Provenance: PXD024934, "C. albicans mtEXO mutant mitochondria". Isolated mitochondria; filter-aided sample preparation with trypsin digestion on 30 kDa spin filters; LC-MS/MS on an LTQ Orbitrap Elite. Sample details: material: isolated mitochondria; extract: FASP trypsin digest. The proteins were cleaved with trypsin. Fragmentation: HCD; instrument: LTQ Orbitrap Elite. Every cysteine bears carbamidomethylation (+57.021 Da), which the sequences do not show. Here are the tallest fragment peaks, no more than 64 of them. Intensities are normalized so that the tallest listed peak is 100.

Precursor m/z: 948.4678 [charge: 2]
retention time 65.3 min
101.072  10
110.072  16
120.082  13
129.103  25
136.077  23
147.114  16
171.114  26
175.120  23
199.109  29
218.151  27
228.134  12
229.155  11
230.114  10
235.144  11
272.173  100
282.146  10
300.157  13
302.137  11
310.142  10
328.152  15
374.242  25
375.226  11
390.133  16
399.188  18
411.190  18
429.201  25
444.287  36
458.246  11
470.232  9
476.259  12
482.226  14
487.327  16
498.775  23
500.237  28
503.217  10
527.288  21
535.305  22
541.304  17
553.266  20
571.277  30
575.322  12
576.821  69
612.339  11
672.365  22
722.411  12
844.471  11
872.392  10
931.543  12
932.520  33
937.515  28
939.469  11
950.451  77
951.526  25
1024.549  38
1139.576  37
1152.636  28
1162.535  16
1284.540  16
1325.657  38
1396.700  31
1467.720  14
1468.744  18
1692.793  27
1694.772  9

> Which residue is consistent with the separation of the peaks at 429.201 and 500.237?
The gap is 71.036, which matches alanine (A), residue mass 71.037.

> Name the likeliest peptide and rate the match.
TPTEAAWDSPESHIGVAK
Conf.: almost certain, 99%
Not ruled out: none in contention

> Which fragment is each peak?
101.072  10 [unassigned]
110.072  16 [H immonium]
120.082  13 [unassigned]
129.103  25 [y(1)-H2O]
136.077  23 [unassigned]
147.114  16 [y(1)]
171.114  26 [a(2)]
175.120  23 [unassigned]
199.109  29 [b(2)]
218.151  27 [y(2)]
228.134  12 [internal GVA]
229.155  11 [unassigned]
230.114  10 [unassigned]
235.144  11 [unassigned]
272.173  100 [unassigned]
282.146  10 [b(3)-H2O]
300.157  13 [b(3)]
302.137  11 [internal TEA]
310.142  10 [internal PTE-H2O]
328.152  15 [internal PTE]
374.242  25 [y(4)]
375.226  11 [unassigned]
390.133  16 [unassigned]
399.188  18 [internal PTEA]
411.190  18 [b(4)-H2O]
429.201  25 [b(4)]
444.287  36 [unassigned]
458.246  11 [unassigned]
470.232  9 [unassigned]
476.259  12 [unassigned]
482.226  14 [b(5)-H2O]
487.327  16 [y(5)]
498.775  23 [unassigned]
500.237  28 [b(5)]
503.217  10 [unassigned]
527.288  21 [unassigned]
535.305  22 [unassigned]
541.304  17 [unassigned]
553.266  20 [b(6)-H2O]
571.277  30 [b(6)]
575.322  12 [unassigned]
576.821  69 [unassigned]
612.339  11 [unassigned]
672.365  22 [unassigned]
722.411  12 [unassigned]
844.471  11 [unassigned]
872.392  10 [b(8)]
931.543  12 [unassigned]
932.520  33 [unassigned]
937.515  28 [y(9)]
939.469  11 [prec-H2O++]
950.451  77 [unassigned]
951.526  25 [unassigned]
1024.549  38 [y(10)]
1139.576  37 [y(11)]
1152.636  28 [unassigned]
1162.535  16 [unassigned]
1284.540  16 [unassigned]
1325.657  38 [y(12)]
1396.700  31 [y(13)]
1467.720  14 [y(14)]
1468.744  18 [unassigned]
1692.793  27 [unassigned]
1694.772  9 [unassigned]